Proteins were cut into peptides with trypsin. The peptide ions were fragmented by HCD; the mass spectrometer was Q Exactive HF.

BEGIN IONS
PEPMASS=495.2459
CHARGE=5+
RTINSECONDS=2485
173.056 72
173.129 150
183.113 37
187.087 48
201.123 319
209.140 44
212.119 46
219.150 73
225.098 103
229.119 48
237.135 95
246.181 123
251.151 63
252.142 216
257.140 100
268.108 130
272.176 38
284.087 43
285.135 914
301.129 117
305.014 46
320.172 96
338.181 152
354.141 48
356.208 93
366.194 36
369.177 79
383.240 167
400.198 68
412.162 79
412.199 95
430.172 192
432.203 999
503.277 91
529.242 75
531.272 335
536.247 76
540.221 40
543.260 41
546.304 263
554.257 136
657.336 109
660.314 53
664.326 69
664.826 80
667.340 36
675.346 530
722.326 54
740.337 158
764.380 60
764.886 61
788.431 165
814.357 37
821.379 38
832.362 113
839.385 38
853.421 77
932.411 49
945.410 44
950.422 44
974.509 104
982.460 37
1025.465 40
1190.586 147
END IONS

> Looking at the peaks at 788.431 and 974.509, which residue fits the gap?
The gap amounts to 186.078; the matching residue is tryptophan (W) at residue mass 186.079.

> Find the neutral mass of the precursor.
The value is 2471.193 Da, the product of (m/z − 1.00728) and 5.

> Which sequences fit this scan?
FHFVEGDISIHSEWIEYHVK (0.99)

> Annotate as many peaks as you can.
{"y2 +VK": 246.181, "y3 +H": 383.240, "y4 +Y": 546.304, "y5 +E": 675.346, "y6 +I": 788.431, "y7 +W": 974.509, "y9 +SE": 1190.586, "y10++ +H": 664.326, "y12++ +SI": 764.380, "b2 +FH": 285.135, "b3 +F": 432.203, "b4 +V": 531.272, "b5 +E": 660.314, "b7 +GD": 832.362, "y5-H2O": 657.336, "b7-H2O": 814.357, "a2": 257.140, "a4": 503.277, "int. GD": 173.056, "int. IS-CO": 173.129, "int. IS-H2O": 183.113, "int. IS": 201.123, "int. HV-CO": 209.140, "int. HS": 225.098, "int. VE": 229.119, "int. HV": 237.135, "int. IH": 251.151, "int. YH": 301.129, "int. SIH-H2O": 320.172, "int. SIH": 338.181, "int. HSE": 354.141, "int. YHV": 400.198, "int. EYH-H2O": 412.162, "int. EYH": 430.172, "int. EYHV": 529.242, "int. HSEW": 540.221, "int. IEYH": 543.260, "y10++ 13C": 664.826, "y12++ 13C": 764.886}

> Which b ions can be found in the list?
b2, b3, b4, b5 and b7.